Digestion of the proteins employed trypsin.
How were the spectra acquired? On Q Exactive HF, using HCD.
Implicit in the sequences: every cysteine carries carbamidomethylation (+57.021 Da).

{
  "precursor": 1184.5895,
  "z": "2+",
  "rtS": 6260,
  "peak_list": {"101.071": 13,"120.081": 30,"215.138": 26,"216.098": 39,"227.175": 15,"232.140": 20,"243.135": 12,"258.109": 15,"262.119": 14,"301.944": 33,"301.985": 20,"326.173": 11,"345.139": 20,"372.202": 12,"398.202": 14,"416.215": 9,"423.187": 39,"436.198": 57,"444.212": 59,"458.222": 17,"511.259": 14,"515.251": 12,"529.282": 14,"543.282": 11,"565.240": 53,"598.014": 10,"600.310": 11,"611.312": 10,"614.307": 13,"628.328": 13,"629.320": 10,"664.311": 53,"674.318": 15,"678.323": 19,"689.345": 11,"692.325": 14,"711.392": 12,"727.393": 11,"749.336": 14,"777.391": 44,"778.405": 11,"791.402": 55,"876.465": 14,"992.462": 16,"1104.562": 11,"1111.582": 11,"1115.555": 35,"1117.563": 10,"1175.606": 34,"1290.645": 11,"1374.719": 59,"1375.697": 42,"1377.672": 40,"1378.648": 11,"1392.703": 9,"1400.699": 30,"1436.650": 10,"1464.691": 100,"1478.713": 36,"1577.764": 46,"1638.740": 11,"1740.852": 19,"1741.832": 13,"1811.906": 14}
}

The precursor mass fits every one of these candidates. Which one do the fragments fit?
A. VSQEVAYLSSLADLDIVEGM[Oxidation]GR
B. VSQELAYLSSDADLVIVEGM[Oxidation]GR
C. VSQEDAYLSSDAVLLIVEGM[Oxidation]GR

Chosen: B (VSQELAYLSSDADLVIVEGM[Oxidation]GR). Number of matched b and y ions: 9 for A, 18 for B and 7 for C.

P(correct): 99%
Fragment annotation: immonium Q 101.071 | internal-EL-CO 215.138 | internal-SQ 216.098 | y2 232.140 | internal-EL 243.135 | internal-QE 258.109 | internal-SQE 345.139 | y4-CH4SO 372.202 | a4 416.215 | y4 436.198 | b4 444.212 | internal-SQEL 458.222 | y5 565.240 | y6-CH4SO 600.310 | b6-NH3 611.312 | b6 628.328 | y6 664.311 | y13(2+) 689.345 | y7 777.391 | b7 791.402 | y8 876.465 | y10 1104.562 | y11 1175.606 | y12 1290.645 | y13 1377.672 | y14-CH4SO 1400.699 | y14 1464.691 | y15 1577.764 | y16 1740.852 | y17 1811.906